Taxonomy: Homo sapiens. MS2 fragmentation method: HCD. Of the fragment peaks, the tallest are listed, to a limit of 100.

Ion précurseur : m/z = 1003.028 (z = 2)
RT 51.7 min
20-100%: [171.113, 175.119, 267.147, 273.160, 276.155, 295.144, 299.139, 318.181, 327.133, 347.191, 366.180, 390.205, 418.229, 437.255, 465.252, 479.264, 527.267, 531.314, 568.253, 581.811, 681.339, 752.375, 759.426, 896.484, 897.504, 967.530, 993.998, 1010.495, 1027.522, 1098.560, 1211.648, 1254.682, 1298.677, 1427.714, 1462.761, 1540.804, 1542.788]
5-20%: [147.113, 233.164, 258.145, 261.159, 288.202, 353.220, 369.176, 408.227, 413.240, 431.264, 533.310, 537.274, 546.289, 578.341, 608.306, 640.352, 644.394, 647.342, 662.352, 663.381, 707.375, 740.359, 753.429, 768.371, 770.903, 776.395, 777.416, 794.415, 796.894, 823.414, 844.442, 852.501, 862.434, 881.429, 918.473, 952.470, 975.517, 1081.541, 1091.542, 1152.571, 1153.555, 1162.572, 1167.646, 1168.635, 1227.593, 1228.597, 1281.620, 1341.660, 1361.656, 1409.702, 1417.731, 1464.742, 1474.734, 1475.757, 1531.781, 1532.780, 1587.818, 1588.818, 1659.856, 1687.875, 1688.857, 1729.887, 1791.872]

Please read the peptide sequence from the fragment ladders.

At charge 2+, a precursor m/z of 1003.028 gives a neutral mass of 2004.041 Da.

In the y series, reading runs from the C-terminus and begins at water plus a proton (19.018):
y1 147.113: +128.095 = K
y2 276.155: +129.042 = E
y3 347.191: +71.036 = A
y4 418.229: +71.038 = A
y5 531.314: +113.085 = L/I
y6 644.394: +113.080 = L/I
y7 759.426: +115.032 = D
y8 896.484: +137.058 = H
y9 1027.522: +131.038 = M
y10 1098.560: +71.038 = A
y11 1211.648: +113.088 = L/I
y12 1298.677: +87.029 = S
y13 1427.714: +129.037 = E
y14 1540.804: +113.090 = L/I
y15 1687.875: +147.071 = F
Beyond the last y ion, up to the whole peptide (MH+): 317.17 = a stretch of undetermined residues

The b ladder begins at 1.007 (a proton) and is read from the N-terminus:
b2 171.113: +170.106 = a gap (could be A + V, or G + L/I, in either order)
b3 318.181: +147.068 = F
b4 465.252: +147.071 = F
b5 578.341: +113.089 = L/I
b6 707.375: +129.034 = E
b7 794.415: +87.040 = S
b ion 1361.656: +567.241 = a stretch of undetermined residues
b ion 1474.734: +113.078 = L/I
b ion 1587.818: +113.084 = L/I
b ion 1729.887: +142.069 = possibly A + A
Interval from the last b ion to the full peptide (MH+ less H2O): 257.15 = a gap (could be E + K, or R + T, in either order)

Sequence with mass gaps: [gap 170.106]FFLESLAMHDLLAAEK. L is written for L/I.

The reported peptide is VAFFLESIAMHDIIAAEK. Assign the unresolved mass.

VA accounts for the 170.106 gap (calc. 170.106).
The whole peptide comes to 2004.039 Da, against 2004.041 measured.

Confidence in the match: high, 99%
Annotation: 1098.560 -> y10; 318.181 -> b3; 1427.714 -> y13; 1298.677 -> y12; 418.229 -> y4; 896.484 -> y8; 1027.522 -> y9; 1540.804 -> y14; 1211.648 -> y11; 366.180 -> AFF internal; 437.255 -> a4; 171.113 -> b2; 465.252 -> b4; 347.191 -> y3; 759.426 -> y7; 681.339 -> b12++; 531.314 -> y5; 479.264 -> AFFL internal; 1010.495 -> y9-NH3; 267.147 -> FF-CO internal; 390.205 -> FLE internal; 295.144 -> FF internal; 276.155 -> y2; 644.394 -> y6; 147.113 -> y1; 844.442 -> y15++; 1361.656 -> b12; 1588.818 -> b14 isotope; 578.341 -> b5; 261.159 -> FL internal; 258.145 -> y2-H2O; 1409.702 -> y13-H2O; 770.903 -> y14++; 1587.818 -> b14; 1687.875 -> y15; 776.395 -> b7-H2O; 1474.734 -> b13; 707.375 -> b6; 537.274 -> FFLE internal; 408.227 -> FFL internal; 233.164 -> FL-CO internal; 1081.541 -> y10-NH3; 794.415 -> b7; 1729.887 -> b16; 413.240 -> DIIA internal